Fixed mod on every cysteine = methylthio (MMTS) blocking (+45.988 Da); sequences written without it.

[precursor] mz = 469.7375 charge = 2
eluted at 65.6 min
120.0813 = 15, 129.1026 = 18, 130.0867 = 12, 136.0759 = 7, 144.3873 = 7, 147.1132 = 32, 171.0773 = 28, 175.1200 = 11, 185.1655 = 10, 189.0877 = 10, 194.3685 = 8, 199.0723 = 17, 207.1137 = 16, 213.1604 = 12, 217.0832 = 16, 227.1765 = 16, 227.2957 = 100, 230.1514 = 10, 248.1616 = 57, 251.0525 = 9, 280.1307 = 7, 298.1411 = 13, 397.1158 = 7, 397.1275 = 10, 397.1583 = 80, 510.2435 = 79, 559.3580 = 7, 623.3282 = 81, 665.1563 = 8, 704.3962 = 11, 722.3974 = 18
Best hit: ESVLLCTK
Estimated confidence: 0.99
Modifications: only the fixed ones; Error: -0.9 ppm; Precursor neutral mass: 937.460 Da; Residues whose order the peaks leave open: E1-S2
Identified fragments:
120.0813 = 15 unknown, 129.1026 = 18 y1-H2O, 130.0867 = 12 y1-NH3, 136.0759 = 7 unknown, 144.3873 = 7 unknown, 147.1132 = 32 y1, 171.0773 = 28 unknown, 175.1200 = 11 unknown, 185.1655 = 10 int VL-CO, 189.0877 = 10 a2, 194.3685 = 8 unknown, 199.0723 = 17 b2-H2O, 207.1137 = 16 unknown, 213.1604 = 12 int VL, 217.0832 = 16 b2, 227.1765 = 16 int LL, 227.2957 = 100 unknown, 230.1514 = 10 y2-H2O, 248.1616 = 57 y2, 251.0525 = 9 int CT, 280.1307 = 7 unknown, 298.1411 = 13 b3-H2O, 397.1158 = 7 unknown, 397.1275 = 10 unknown, 397.1583 = 80 y3, 510.2435 = 79 y4, 559.3580 = 7 unknown, 623.3282 = 81 y5, 665.1563 = 8 unknown, 704.3962 = 11 unknown, 722.3974 = 18 y6

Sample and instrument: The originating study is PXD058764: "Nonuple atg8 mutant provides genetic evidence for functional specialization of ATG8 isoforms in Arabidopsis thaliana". The analysed material came from Arabidopsis thaliana. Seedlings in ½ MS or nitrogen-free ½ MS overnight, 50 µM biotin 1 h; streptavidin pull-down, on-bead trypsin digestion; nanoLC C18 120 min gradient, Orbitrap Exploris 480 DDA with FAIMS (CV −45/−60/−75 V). Experimental condition: strain: Col-0; material: seedlings, 7-day-old; extract: streptavidin pull-down of biotinylated proteins, on-bead trypsin digest. For digestion, trypsin was used. Run on Orbitrap Exploris 480, fragmented with HCD.